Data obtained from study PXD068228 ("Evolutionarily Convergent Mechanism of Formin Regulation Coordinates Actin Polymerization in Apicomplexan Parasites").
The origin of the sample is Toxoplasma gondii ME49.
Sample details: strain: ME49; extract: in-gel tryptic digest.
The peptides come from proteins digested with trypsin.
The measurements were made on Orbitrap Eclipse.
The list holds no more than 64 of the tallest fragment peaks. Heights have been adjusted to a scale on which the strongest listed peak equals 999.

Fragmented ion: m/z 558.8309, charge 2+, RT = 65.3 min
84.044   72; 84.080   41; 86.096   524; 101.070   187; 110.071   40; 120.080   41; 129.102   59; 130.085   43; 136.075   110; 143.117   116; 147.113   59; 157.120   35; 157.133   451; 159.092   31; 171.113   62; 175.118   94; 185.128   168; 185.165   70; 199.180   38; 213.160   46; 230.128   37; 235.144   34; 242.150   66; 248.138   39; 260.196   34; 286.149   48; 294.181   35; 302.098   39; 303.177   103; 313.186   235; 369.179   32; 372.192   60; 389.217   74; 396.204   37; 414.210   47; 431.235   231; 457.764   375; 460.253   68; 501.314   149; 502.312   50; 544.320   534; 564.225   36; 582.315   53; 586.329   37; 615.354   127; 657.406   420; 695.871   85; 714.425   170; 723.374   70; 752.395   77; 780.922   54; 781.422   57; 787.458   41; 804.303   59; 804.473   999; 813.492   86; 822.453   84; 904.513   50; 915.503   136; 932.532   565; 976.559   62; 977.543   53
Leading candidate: AIQFILQQR
Chance of being right: 99%
Monoisotopic mass: 1115.6451 Da
Mass error: +1.9 ppm
Matched intensity: 64%
Bond coverage: 7 of 8
Neutral mass: 1115.647 Da
Order not fixed by the main ion series: A1-I2
Peak identities: 84.044 Imm-Q-NH3, 86.096 Imm-L/I, 101.070 Imm-Q, 120.080 Imm-F, 157.133 a2+, 175.118 y1+, 185.128 b2+, 242.150 internal IQ, 286.149 y2-NH3+, 303.177 y2+, 313.186 b3+, 389.217 internal IQF, 414.210 y3-NH3+, 431.235 y3+, 460.253 b4+, 544.320 y4+, 657.406 y5+, 804.473 y6+, 915.503 y7-NH3+, 932.532 y7+